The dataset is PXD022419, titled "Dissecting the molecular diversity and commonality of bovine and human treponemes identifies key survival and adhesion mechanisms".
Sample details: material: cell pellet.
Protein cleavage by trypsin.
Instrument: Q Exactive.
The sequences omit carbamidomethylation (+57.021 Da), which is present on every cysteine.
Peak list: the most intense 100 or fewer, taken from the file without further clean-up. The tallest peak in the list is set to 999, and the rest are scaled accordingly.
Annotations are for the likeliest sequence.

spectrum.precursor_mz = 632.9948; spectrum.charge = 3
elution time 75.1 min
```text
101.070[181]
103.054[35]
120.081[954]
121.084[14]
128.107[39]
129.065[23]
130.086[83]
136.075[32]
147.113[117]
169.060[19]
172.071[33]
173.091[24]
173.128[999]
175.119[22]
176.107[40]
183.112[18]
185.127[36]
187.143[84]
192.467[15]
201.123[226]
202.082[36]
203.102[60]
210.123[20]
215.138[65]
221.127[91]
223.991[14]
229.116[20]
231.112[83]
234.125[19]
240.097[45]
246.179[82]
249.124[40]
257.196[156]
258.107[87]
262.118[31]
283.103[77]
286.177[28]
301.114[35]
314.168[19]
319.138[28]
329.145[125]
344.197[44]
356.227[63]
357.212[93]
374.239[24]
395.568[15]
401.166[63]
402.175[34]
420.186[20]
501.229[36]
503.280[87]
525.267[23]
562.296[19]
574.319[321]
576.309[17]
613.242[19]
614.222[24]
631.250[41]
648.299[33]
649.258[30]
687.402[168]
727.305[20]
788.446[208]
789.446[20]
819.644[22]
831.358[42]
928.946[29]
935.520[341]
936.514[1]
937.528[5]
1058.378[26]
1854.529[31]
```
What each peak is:
y1 +K 147.113
y2 +V 246.179
y3 +Q 374.239
y4 +E 503.280
y5 +A 574.319
y6 +L 687.402
y7 +T 788.446
y8 +F 935.520
b2 +TV 201.123
b5 +EGN 501.229
b6 +F 648.299
y1-NH3 130.086
y3-H2O 356.227
y3-NH3 357.212
b2-H2O 183.112
b8-H2O 831.358
a2 173.128
internal GN 172.071
internal LA 185.127
internal TL-CO 187.143
internal NS 202.082
internal TL 215.138
internal FT-CO 221.127
internal VE 229.116
internal FT-H2O 231.112
internal NF-CO 234.125
internal EQ-H2O 240.097
internal FT 249.124
internal EQ 258.107
internal NF 262.118
internal EGN-H2O 283.103
internal TLA 286.177
internal EGN 301.114
internal LAE 314.168
internal GNF 319.138
internal AEQ 329.145
Imm-Q 101.070
Imm-F 120.081
Imm-F isotope 121.084
y7 isotope 789.446
Peptide call: TVEGNFNSIFTLAEQVK
Estimated probability: 99%
PTMs: none; Bonds covered: 11 of 16